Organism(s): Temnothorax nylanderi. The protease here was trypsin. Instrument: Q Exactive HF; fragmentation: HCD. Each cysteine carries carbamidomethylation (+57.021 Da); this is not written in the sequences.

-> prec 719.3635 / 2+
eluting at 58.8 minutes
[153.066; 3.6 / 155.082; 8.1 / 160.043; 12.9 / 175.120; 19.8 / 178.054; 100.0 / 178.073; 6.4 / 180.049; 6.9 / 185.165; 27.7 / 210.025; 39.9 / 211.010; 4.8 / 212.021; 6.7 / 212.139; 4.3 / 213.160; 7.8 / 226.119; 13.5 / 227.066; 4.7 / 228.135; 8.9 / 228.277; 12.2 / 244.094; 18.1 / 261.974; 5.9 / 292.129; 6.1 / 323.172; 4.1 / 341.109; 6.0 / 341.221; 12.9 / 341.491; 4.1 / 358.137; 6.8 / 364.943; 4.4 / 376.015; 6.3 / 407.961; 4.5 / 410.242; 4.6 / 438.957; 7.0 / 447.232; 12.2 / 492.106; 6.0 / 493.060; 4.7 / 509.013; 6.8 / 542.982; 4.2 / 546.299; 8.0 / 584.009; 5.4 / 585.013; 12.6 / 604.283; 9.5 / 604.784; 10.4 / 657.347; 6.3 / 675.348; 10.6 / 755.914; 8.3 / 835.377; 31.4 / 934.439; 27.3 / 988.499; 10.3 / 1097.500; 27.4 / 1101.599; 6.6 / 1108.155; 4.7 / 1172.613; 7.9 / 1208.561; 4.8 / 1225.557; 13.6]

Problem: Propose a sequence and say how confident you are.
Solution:
1) IVQYVCEVASNR [confident, 99%]

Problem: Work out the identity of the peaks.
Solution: 175.120 (y_1), 185.165 (a_2), 213.160 (b_2), 341.221 (b_3), 447.232 (y_4), 546.299 (y_5), 604.283 (y_10-18^2), 604.784 (y_10-18^2 13C), 675.348 (y_6), 835.377 (y_7), 934.439 (y_8), 1097.500 (y_9), 1225.557 (y_10)